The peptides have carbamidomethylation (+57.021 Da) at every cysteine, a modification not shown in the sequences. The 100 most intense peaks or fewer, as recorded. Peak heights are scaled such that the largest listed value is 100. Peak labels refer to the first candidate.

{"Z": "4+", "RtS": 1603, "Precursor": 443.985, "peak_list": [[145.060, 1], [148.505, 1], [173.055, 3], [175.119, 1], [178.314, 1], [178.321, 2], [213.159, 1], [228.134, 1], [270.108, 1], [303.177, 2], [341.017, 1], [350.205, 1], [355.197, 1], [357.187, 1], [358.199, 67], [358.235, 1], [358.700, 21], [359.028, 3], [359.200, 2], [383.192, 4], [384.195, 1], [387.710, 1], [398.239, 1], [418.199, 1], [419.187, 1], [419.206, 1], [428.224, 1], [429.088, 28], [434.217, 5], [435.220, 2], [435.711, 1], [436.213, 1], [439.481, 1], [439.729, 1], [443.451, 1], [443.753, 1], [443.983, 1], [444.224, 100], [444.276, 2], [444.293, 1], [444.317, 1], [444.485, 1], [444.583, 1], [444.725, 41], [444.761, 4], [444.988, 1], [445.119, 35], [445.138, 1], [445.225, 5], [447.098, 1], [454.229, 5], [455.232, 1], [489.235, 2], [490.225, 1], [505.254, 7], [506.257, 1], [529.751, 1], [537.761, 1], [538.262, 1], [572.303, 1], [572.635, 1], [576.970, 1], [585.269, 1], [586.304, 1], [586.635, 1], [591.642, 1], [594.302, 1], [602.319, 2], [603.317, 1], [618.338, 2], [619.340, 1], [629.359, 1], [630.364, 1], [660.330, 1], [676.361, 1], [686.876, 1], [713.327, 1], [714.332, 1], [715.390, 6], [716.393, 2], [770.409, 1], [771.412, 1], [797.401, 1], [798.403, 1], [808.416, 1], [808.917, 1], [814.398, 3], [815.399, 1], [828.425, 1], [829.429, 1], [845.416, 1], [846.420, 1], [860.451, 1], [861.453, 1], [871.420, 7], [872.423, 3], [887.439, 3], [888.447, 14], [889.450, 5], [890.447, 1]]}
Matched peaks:
175.119	y1
303.177	y2
350.205	b6^2+
387.710	y6^2+
418.199	y3
434.217	z11^3+
439.481	p-18^4+
439.729	p-17^4+
443.983	p^4+
529.751	z9^2+
537.761	y9^2+
538.262	y9^2+ iso1
591.642	p^3+
594.302	y10^2+
629.359	c11^2+
686.876	c12^2+
808.416	c14^2+
808.917	c14^2+ iso1
814.398	y14-17^2+
888.447	z7+1
889.450	z7+1 iso1
890.447	z7+1 iso2
Proposed peptide: KLSQELNGELKDDQR, highly likely
Molecular formula: C73H125N23O28
Matched intensity: 9%
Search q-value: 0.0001
Neutral mass: 1771.911 Da
Probably co-isolated: GDPLAMQR (2+, m/z 444.22): b2 173.055, b3 270.108, b4 383.192, b5 454.229, y4 505.254, b6 585.269, y5 618.338, b7 713.327, y6 715.390

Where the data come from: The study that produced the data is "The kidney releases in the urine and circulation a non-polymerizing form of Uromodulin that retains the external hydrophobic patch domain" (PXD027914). Sample details: organism: Homo sapiens; method: Orbitrap Fusion Lumos, trypsin digest, EThcD. The proteins were cleaved with trypsin. These are EThcD spectra.